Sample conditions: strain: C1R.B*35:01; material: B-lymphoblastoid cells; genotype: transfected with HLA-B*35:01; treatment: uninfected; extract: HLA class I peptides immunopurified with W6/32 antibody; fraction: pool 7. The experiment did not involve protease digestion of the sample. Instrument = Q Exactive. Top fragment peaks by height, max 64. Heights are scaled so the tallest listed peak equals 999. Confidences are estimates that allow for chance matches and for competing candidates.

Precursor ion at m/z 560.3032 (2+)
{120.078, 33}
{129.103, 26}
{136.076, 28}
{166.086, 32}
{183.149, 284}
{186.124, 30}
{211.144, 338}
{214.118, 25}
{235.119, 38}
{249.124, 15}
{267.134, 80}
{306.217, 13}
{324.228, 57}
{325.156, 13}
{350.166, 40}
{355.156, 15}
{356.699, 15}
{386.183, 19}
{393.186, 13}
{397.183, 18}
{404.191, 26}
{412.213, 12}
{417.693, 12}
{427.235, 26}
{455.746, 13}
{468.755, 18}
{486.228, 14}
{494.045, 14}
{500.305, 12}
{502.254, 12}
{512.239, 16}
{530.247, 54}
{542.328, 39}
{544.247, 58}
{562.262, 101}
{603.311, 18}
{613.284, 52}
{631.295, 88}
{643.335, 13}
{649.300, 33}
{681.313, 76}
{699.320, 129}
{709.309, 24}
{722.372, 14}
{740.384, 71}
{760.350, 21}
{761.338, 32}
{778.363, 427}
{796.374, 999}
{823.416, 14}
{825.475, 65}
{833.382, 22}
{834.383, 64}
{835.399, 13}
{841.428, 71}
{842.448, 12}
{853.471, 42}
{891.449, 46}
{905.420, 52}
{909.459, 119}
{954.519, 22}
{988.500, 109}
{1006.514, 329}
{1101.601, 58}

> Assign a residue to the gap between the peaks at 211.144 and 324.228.
The gap is 113.084, which matches leucine or isoleucine (L/I), residue mass 113.084.

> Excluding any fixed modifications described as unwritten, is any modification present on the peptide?
No reportable modification.

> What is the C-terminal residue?
Phenylalanine, symbol F.

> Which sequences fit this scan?
IPLPHGTHTF - 99%

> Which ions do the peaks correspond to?
y(1) = 166.086, a(2) = 183.149, b(2) = 211.144, internal PH = 235.119, y(2)-H2O = 249.124, y(2) = 267.134, b(3)-H2O = 306.217, b(3) = 324.228, y(6)++ = 350.166, y(3)-H2O = 386.183, internal PHGT = 393.186, internal GTHT = 397.183, y(3) = 404.191, b(8)++ = 427.235, b(9)-H2O++ = 468.755, internal PHGTH = 530.247, y(5)-H2O = 544.247, y(5) = 562.262, internal PHGTHT = 631.295, y(6)-H2O = 681.313, y(6) = 699.320, y(7)-H2O = 778.363, y(7) = 796.374, a(8) = 825.475, b(8) = 853.471, y(8)-H2O = 891.449, y(8) = 909.459, b(9) = 954.519, y(9)-H2O = 988.500, y(9) = 1006.514

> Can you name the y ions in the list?
y1, y2, y3, y5, y6, y7, y8 and y9.

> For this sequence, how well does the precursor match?
By calculation the m/z is 560.3009, which means an error of +4.1 ppm.

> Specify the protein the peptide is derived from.
E3 ubiquitin-protein ligase pellino homolog 1 (PELI1, Q96FA3), residues 382 to 391.